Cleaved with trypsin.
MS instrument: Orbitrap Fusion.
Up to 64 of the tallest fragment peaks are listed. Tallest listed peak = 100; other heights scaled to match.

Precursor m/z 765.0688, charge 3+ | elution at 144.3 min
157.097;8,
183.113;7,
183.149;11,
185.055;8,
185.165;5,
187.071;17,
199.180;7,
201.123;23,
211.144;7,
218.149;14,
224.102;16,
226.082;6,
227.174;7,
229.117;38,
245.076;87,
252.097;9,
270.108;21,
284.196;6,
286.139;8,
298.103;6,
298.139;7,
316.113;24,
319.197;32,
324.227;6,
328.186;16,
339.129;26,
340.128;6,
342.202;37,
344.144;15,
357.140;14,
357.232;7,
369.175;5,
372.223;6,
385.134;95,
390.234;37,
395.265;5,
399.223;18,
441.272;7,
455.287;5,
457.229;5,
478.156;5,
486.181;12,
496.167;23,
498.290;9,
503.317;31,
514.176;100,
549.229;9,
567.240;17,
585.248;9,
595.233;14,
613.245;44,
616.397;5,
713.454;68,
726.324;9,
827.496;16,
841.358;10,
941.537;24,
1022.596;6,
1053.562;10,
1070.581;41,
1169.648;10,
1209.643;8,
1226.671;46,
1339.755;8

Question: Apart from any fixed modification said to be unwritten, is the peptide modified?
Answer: Yes: cyclisation to pyroglutamate on the N-terminus.

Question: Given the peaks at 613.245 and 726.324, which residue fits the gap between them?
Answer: For a gap of 113.079, the match is leucine or isoleucine (L/I), with residue mass 113.084.

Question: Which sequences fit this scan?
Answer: [-17.0265]-QSADEVLDLLGVENNPILATAK (prob. 99%)

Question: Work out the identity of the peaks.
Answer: 157.097 (int GV), 183.149 (int PI-28), 187.071 (int AD), 199.180 (int LL-28), 201.123 (y2-17), 211.144 (int PI), 218.149 (y2), 227.174 (int LL), 229.117 (int EV), 245.076 (int DE), 252.097 (b3-18), 270.108 (b3), 284.196 (int LLG), 286.139 (int GVE), 298.103 (int ADE-18), 316.113 (int ADE), 319.197 (y3), 324.227 (int PIL), 328.186 (int VLD), 342.202 (int EVL), 344.144 (int DEV), 357.140 (a4), 357.232 (y7^2), 372.223 (y4-18), 385.134 (b4), 390.234 (y4), 395.265 (int PILA), 399.223 (int DLLG), 441.272 (int VLDL), 455.287 (int LDLL), 457.229 (int DEVL), 486.181 (a5), 496.167 (b5-18), 503.317 (y5), 514.176 (b5), 585.248 (a6), 595.233 (b6-18), 613.245 (b6), 616.397 (y6), 713.454 (y7), 726.324 (b7), 827.496 (y8), 841.358 (b8), 941.537 (y9), 1053.562 (y10-17), 1070.581 (y10), 1169.648 (y11), 1209.643 (y12-17), 1226.671 (y12), 1339.755 (y13)